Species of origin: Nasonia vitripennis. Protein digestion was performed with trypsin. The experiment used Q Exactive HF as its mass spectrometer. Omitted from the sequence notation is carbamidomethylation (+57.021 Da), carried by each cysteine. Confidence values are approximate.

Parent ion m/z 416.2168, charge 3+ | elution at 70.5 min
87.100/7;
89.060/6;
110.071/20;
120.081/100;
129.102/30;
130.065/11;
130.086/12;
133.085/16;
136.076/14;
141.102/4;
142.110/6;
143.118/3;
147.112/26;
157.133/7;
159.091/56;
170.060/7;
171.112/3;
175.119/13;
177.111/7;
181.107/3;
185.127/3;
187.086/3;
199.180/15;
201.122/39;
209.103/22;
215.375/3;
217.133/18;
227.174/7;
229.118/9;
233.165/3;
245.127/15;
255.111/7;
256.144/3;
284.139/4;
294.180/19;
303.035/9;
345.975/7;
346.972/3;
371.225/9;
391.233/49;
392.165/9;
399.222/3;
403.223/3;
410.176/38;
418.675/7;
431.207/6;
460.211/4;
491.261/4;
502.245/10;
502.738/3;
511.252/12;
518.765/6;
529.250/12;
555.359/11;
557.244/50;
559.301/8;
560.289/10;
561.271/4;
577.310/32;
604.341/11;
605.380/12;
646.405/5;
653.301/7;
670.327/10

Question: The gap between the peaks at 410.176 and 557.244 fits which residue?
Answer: Observed 147.068, residue mass 147.068, matched to phenylalanine (F).

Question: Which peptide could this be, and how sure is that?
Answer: HASNFLWPFK - very strong, 99%

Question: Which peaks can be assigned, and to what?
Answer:
110.071 Imm-H
120.081 Imm-F
129.102 y1-H2O+
130.086 y1-NH3+
147.112 y1+
159.091 Imm-W
181.107 a2+
209.103 b2+
217.133 internal PF-CO
245.127 internal PF
256.144 internal WP-CO
284.139 internal WP
294.180 y2+
391.233 y3+
392.165 b4-H2O+
410.176 b4+
431.207 internal WPF
529.250 a5+
557.244 b5+
559.301 y4-H2O+
560.289 y4-NH3+
577.310 y4+
653.301 b6-NH3+
670.327 b6+